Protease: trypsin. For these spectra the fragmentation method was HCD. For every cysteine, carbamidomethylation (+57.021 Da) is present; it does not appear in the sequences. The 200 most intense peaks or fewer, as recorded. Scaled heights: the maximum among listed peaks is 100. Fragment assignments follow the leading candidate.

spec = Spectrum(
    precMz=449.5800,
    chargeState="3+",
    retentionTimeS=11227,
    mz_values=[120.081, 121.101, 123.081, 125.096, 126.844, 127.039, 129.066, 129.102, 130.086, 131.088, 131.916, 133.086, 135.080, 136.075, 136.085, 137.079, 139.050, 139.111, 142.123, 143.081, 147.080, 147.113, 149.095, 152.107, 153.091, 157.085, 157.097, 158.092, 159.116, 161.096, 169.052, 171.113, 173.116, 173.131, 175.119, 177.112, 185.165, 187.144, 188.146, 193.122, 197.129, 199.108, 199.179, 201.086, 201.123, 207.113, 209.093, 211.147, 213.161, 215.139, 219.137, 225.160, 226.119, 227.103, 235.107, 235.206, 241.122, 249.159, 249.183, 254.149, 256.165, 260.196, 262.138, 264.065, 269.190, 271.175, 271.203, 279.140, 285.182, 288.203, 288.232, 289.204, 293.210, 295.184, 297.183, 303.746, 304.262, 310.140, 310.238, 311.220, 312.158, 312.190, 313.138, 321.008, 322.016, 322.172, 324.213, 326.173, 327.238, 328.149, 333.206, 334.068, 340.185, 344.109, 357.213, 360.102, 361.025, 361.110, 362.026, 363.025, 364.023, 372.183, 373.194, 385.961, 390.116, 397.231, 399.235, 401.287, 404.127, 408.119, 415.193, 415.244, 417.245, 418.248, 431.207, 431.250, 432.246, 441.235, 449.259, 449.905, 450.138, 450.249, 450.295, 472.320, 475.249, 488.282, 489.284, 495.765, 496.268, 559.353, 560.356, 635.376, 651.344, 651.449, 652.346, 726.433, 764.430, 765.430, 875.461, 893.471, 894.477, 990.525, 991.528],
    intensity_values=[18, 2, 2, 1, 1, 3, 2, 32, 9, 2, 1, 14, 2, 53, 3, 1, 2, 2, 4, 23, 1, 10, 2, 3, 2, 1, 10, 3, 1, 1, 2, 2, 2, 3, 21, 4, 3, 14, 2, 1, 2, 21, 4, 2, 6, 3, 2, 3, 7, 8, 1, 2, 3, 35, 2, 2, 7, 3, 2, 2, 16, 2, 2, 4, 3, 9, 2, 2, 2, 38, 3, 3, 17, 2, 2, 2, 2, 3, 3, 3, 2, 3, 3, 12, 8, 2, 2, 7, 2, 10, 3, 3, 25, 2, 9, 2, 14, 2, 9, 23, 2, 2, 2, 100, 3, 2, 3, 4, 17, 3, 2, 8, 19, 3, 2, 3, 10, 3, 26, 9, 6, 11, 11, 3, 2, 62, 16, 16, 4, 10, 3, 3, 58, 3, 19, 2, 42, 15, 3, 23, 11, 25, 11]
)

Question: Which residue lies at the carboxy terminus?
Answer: Arginine, i.e. R.

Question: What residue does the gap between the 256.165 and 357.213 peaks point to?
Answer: For a gap of 101.048, the match is threonine (T), with residue mass 101.048.

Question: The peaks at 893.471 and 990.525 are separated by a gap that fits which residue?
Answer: A gap of 97.054 fits proline (P), residue mass 97.053.

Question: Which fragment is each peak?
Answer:
mz,ion
175.119,y1
288.203,y2
417.245,y3
488.282,y4
651.344,y5
326.173,y5^2+
764.430,y6
893.471,y7
990.525,y8
495.765,y8^2+
143.081,b1
256.165,b2
357.213,b3
158.092,y1-NH3
271.175,y2-NH3
399.235,y3-H2O
875.461,y7-H2O
171.113,int. TP-CO
187.144,int. LT-CO
197.129,int. LT-H2O
199.108,int. TP
201.086,int. AE
207.113,int. YA-CO
209.093,int. PE-H2O
215.139,int. LT
227.103,int. PE
235.107,int. YA
310.140,int. TPE-H2O
312.190,int. LTP
328.149,int. TPE
340.185,int. PEL
441.235,int. LTPE
136.075,immonium Y
137.079,immonium Y isotope
188.146,int. LT-CO isotope
289.204,y2 isotope
418.248,y3 isotope
489.284,y4 isotope
496.268,y8^2+ isotope
652.346,y5 isotope
765.430,y6 isotope
894.477,y7 isotope
991.528,y8 isotope

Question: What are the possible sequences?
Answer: [Carbamyl]-VLTPELYAELR
Confidence: 99%